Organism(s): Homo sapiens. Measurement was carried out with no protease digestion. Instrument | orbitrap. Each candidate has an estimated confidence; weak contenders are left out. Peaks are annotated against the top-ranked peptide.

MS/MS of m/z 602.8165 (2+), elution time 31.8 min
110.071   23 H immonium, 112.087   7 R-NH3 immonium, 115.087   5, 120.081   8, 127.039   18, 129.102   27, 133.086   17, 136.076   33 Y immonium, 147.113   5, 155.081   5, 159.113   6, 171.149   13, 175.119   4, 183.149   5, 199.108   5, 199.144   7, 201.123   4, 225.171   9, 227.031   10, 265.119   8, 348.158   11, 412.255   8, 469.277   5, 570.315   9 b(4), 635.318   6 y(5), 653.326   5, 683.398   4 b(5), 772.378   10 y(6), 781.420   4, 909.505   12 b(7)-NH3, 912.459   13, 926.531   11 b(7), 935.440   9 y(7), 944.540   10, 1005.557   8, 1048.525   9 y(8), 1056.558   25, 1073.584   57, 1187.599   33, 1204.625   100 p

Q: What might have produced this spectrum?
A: RLYHLSREM (0.99)

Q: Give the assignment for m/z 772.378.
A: That peak, m/z 772.378, is y(6): the last 6 residues (HLSREM), charge 1+.